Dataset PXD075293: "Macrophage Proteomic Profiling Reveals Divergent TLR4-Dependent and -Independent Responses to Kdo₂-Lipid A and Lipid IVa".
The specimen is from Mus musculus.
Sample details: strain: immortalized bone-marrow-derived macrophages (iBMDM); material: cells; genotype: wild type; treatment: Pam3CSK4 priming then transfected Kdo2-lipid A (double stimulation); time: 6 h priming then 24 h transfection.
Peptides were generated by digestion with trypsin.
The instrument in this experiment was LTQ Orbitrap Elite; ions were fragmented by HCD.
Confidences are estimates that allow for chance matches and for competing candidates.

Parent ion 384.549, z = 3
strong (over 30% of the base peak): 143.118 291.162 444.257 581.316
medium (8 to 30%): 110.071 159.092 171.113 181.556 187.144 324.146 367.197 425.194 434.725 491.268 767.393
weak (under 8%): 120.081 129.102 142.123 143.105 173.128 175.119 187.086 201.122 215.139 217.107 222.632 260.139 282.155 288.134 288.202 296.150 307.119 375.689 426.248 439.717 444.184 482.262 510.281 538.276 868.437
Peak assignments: 175.119 -> y1, 444.257 -> y4, 222.632 -> y4++, 581.316 -> y5, 291.162 -> y5++, 767.393 -> y6, 868.437 -> y7, 434.725 -> y7++, 491.268 -> y8++, 171.113 -> b2, 426.248 -> y4-H2O, 282.155 -> y5-H2O++, 375.689 -> y6-NH3++, 482.262 -> y8-H2O++, 143.118 -> a2, 187.144 -> int(IT-CO), 215.139 -> int(IT), 260.139 -> int(TW-CO), 288.134 -> int(TW), 296.150 -> int(WH-CO), 324.146 -> int(WH), 425.194 -> int(TWH), 538.276 -> int(ITWH), 110.071 -> immonium H, 159.092 -> immonium W
Candidates: {"GIITWHPTAR": "firm, 99%"}
Mods: none
Monoisotopic mass: 1150.6247 Da
Share of listed intensity explained: 88%
Backbone bonds with an ion: 6 of 9
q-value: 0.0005
Source protein: Coronin-1B (Coro1b, Q9WUM3)
Neutral mass: 1150.625 Da
Residues the ladder does not order: G1-I2, P7-A9